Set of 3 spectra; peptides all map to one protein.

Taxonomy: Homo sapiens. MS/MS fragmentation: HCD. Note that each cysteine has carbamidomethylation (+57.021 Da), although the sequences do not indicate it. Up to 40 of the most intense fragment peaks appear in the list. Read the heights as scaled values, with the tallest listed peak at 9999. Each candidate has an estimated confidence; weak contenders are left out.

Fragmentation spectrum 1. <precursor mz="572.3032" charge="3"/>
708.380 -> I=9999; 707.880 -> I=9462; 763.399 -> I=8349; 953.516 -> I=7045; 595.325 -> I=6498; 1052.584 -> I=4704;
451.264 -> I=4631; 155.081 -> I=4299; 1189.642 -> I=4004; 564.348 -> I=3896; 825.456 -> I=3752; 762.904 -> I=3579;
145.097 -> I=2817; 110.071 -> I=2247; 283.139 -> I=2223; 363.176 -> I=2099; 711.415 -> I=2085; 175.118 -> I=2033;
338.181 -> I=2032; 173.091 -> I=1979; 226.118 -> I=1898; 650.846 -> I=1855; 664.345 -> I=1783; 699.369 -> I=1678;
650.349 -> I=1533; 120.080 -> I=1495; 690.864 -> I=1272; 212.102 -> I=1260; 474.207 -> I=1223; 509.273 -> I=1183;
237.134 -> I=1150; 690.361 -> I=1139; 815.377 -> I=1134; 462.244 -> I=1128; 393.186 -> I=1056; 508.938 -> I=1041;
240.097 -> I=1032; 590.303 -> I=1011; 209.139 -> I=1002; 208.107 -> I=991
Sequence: ATQPQHVQNFLLYR
Match probability: 0.99
Ions assigned: 175.118 (y1), 338.181 (y2), 451.264 (y3), 564.348 (y4), 711.415 (y5), 825.456 (y6), 953.516 (y7), 1052.584 (y8), 1189.642 (y9), 595.325 (y9^2+), 707.880 (y11^2+), 173.091 (b2), 650.846 (y10-NH3^2+), 699.369 (y11-NH3^2+), 763.399 (y12-NH3^2+), 155.081 (b2-H2O), 283.139 (b3-H2O), 145.097 (a2), 209.139 (int HV-CO), 226.118 (int QP), 237.134 (int HV), 363.176 (int PQH), 462.244 (int PQHV), 590.303 (int PQHVQ), 110.071 (imm H), 120.080 (imm F), 708.380 (y11^2+ iso1)

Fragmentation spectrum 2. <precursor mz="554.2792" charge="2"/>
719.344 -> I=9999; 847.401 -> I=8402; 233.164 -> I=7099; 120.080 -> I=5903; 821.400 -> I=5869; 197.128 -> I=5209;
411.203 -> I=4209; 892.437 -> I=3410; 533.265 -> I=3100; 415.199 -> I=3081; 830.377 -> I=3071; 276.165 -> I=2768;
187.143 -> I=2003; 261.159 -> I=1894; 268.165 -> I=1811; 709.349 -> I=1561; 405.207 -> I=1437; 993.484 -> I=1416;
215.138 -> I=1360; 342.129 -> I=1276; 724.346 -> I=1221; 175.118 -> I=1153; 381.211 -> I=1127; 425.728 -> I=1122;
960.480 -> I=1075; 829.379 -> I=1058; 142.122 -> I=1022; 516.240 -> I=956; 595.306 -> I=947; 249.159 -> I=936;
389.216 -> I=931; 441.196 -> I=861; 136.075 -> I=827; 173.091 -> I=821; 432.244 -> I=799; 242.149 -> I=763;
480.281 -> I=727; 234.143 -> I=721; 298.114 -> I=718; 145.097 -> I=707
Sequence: FLQWQETR
Match probability: 0.99
Ions assigned: 175.118 (y1), 276.165 (y2), 405.207 (y3), 533.265 (y4), 719.344 (y5), 847.401 (y6), 960.480 (y7), 261.159 (b2), 389.216 (b3), 516.240 (y4-NH3), 830.377 (y6-NH3), 415.199 (y6-H2O^2+), 233.164 (a2), 242.149 (int LQ), 120.080 (imm F)

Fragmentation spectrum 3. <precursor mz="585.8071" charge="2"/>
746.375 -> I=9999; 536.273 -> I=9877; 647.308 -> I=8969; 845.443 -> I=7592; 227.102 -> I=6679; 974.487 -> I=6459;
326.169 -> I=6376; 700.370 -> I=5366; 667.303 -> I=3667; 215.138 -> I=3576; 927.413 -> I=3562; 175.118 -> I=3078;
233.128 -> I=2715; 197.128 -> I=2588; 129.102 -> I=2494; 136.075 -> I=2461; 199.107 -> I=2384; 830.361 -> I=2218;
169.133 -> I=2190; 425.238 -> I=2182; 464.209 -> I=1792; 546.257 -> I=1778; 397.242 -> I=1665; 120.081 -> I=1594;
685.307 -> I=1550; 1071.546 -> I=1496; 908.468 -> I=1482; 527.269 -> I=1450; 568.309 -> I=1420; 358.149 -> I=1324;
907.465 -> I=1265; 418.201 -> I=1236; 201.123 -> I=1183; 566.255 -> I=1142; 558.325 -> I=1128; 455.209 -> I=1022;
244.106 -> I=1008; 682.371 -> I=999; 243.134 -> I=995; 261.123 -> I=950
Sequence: VPEVVTQNER
Match probability: 0.99
Ions assigned: 175.118 (y1), 418.201 (y3), 546.257 (y4), 647.308 (y5), 746.375 (y6), 845.443 (y7), 974.487 (y8), 1071.546 (y9), 536.273 (y9^2+), 197.128 (b2), 326.169 (b3), 425.238 (b4), 527.269 (y9-H2O^2+), 169.133 (a2), 397.242 (a4), 199.107 (int PE-CO), 201.123 (int VT), 227.102 (int PE)

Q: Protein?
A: N-acetyllactosaminide beta-1,3-N-acetylglucosaminyltransferase 3 (B3GNT3, Q9Y2A9).

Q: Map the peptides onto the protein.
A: ATQPQHVQNFLLYR (74-87), FLQWQETR (192-199), VPEVVTQNER (254-263).

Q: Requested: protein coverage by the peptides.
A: 9% of the sequence (32 out of 372 residues).